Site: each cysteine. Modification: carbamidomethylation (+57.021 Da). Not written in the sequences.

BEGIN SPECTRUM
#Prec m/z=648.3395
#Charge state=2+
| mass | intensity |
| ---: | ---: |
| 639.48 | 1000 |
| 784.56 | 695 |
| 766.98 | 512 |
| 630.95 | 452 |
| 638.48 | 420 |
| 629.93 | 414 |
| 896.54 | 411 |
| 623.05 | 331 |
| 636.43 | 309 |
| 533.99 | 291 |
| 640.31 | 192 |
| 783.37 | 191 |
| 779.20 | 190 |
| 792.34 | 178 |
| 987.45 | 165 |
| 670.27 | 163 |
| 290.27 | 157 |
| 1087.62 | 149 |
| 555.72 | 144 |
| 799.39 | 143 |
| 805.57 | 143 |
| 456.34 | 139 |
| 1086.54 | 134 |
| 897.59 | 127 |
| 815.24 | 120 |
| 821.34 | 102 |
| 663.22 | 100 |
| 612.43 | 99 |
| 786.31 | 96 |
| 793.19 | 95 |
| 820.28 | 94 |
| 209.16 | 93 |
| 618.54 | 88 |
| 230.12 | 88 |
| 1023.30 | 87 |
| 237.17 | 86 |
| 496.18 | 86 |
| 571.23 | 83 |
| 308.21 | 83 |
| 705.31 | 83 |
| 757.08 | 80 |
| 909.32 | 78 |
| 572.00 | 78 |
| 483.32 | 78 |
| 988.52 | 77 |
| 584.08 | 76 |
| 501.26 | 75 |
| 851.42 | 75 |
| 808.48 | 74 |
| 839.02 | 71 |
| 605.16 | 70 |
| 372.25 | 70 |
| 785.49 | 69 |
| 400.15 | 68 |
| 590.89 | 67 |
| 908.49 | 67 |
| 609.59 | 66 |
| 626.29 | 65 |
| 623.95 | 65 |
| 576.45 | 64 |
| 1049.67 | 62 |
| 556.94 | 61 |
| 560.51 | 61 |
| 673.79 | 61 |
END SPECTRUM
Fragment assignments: 230.12: b2 | 372.25: a4 | 400.15: b4 | 456.34: y4 | 496.18: b5-17 | 533.99: y10^2 | 571.23: y5 | 626.29: b6 | 639.48: parent-18^2 | 670.27: y6 | 783.37: y7 | 896.54: y8 | 897.59: y8 13C | 1049.67: y10-17
Interpretation: NDGILIVDHGSR
Assignment confidence: 0.99
Modified residues: none
Intensity explained: 28%
Bonds covered: 6 of 11
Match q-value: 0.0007
Protein match: Sirohydrochlorin ferrochelatase (KP509_10G032900, A0A8T2TU45)
Position in protein: 58-69
Taxon: Ceratopteris richardii
Stretches of unproven order: N1-D2, G3-I4, H9-R12

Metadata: organism=Ceratopteris richardii. Sample conditions: run type: fraction series; material: frond extract; extract: native extract, size exclusion chromatography. The peptides result from digestion with trypsin. Mass spectrometer: Orbitrap Fusion. Fragments were measured at unit resolution, so match them within 0.5 m/z.